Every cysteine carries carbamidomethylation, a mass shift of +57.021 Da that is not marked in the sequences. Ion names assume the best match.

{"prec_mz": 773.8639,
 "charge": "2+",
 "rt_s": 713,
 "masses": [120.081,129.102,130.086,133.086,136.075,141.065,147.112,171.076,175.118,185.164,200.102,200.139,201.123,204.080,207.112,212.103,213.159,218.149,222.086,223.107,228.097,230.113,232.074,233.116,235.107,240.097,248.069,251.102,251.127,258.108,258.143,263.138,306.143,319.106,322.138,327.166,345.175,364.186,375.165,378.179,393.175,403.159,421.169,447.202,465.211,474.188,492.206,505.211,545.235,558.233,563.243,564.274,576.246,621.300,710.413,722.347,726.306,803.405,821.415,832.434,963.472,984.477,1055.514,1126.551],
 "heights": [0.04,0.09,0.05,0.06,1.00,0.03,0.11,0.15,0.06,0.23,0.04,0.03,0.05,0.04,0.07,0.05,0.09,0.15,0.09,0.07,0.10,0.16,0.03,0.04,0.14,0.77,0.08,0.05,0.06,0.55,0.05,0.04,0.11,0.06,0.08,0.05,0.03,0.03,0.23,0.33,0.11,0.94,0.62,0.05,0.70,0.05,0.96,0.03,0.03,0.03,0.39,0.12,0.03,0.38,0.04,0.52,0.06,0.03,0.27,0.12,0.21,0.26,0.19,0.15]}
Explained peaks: {"y(1)": 147.11, "y(2)": 218.15, "y(3)": 378.18, "y(4)": 465.21, "y(5)": 564.27, "y(6)": 621.30, "y(7)": 722.35, "y(8)": 821.42, "y(9)": 984.48, "y(10)": 1055.51, "y(11)": 1126.55, "b(2)": 171.08, "b(3)": 258.11, "b(4)": 421.17, "b(5)": 492.21, "b(6)": 563.24, "b(7)": 726.31, "y(1)-18": 129.10, "y(1)-17": 130.09, "y(2)-18": 200.14, "y(2)-17": 201.12, "y(4)-18": 447.20, "y(8)-18": 803.41, "b(3)-18": 240.10, "b(4)-18": 403.16, "b(6)-18": 545.24, "a(3)": 230.11, "a(4)": 393.18, "int(CA-28)": 204.08, "int(YA-28)": 207.11, "int(SY-28)": 223.11, "int(CA)": 232.07, "int(YA)": 235.11, "int(SC)": 248.07, "int(SY)": 251.10, "int(VTG)": 258.14, "int(YV)": 263.14, "int(YAA)": 306.14, "int(SCA)": 319.11, "int(ASY)": 322.14, "int(TGVS)": 345.18, "int(YVT)": 364.19, "immonium Y": 136.08}
Peptide: (+27.99)-AASYAAYVTGVSCAK (very likely, 90%)
Elemental formula: C67H103N17O23S; Mass error: -0.1 ppm; Share of listed intensity explained: 86%; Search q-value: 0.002; Residues whose order the peaks leave open: A1-A2

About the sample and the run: The material is from Arabidopsis thaliana. Conditions of this sample: material: recombinant GST-RCD1 protein; treatment: in vitro kinase assay with GST-PPK1; extract: TiO2 phosphopeptide enrichment. Protease: trypsin. Spectra were acquired by HCD fragmentation; the instrument was Q Exactive HF.